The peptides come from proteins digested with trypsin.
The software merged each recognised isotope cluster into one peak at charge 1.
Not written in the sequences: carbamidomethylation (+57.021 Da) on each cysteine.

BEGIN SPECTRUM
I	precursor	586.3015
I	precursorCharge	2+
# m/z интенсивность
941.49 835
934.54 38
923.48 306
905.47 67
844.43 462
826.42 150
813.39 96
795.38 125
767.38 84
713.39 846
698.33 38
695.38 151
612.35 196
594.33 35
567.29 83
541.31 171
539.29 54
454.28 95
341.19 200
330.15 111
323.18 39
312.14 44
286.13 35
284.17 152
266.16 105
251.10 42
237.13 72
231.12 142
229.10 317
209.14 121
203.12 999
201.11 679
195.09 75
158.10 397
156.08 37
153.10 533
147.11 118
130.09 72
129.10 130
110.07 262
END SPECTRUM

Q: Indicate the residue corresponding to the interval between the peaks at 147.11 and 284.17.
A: Taking the difference yields 137.06, in agreement with histidine (H), residue mass 137.06.

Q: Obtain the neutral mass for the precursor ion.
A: The neutral mass is 1170.588 Da, from (m/z − 1.00728) × 2.

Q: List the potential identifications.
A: MVPMTASLGHK, probability 0.99

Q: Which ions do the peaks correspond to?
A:
147.11,y1
284.17,y2
341.19,y3
454.28,y4
541.31,y5
612.35,y6
713.39,y7
844.43,y8
941.49,y9
231.12,b2
129.10,y1-H2O
130.09,y1-NH3
266.16,y2-H2O
323.18,y3-H2O
594.33,y6-H2O
695.38,y7-H2O
826.42,y8-H2O
923.48,y9-H2O
813.39,b8-H2O
203.12,a2
195.09,internal GH
201.11,internal PM-CO
229.10,internal PM
312.14,internal PMT-H2O
330.15,internal PMT
110.07,imm H

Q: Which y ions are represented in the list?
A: y1, y2, y3, y4, y5, y6, y7, y8 and y9.

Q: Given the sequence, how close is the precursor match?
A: By calculation the m/z is 586.3017, which means an error of -0.4 ppm.

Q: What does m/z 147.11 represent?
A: The ion y1 accounts for m/z 147.11: the last residue (K), charge 1+.